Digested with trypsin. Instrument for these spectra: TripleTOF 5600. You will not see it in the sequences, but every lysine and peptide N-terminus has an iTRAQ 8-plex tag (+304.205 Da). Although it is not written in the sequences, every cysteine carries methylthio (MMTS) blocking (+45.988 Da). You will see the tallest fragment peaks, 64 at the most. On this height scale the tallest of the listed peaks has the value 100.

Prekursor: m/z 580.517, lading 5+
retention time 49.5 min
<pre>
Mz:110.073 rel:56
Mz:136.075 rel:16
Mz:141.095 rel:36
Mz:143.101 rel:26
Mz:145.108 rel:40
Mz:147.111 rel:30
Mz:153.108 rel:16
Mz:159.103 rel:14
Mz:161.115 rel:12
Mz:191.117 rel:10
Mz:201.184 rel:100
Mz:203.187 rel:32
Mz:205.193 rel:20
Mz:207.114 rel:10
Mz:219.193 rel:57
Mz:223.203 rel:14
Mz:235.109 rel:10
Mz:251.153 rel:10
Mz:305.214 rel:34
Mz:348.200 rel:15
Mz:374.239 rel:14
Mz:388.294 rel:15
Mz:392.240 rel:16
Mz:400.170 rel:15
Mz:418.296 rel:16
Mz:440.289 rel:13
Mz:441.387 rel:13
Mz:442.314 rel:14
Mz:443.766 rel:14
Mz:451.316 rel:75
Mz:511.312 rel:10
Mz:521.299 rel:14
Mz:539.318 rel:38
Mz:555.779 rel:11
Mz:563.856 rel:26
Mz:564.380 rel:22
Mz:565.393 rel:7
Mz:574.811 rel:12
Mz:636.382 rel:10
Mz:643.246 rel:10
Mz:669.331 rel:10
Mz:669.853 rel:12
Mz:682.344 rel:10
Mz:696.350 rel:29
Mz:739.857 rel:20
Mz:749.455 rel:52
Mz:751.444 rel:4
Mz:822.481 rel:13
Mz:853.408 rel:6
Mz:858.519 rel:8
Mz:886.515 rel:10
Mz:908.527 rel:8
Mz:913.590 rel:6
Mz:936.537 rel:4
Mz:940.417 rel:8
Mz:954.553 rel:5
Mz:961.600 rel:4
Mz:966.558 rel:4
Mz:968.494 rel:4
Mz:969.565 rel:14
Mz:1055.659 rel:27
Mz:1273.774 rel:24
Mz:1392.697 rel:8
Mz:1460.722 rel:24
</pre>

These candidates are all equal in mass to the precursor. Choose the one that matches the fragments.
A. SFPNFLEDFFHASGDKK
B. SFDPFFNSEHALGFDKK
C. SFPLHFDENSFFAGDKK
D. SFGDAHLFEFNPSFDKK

Option C, SFPLHFDENSFFAGDKK. Ion types: b and y; matched: 5 for A, 4 for B, 13 for C and 4 for D.

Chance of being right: 99%
Fragment annotation: 451.316 -> y1, 442.314 -> y2²⁺, 1055.659 -> y4, 563.856 -> y5²⁺, 1273.774 -> y6, 392.240 -> b1, 539.318 -> b2, 749.455 -> b4, 886.515 -> b5, 443.766 -> b5²⁺, 574.811 -> b7²⁺, 696.350 -> b9²⁺, 739.857 -> b10²⁺, 521.299 -> b2-H2O, 1460.722 -> b10-H2O, 511.312 -> a2, 858.519 -> a5, 110.073 -> imm H, 305.214 -> cleaved tag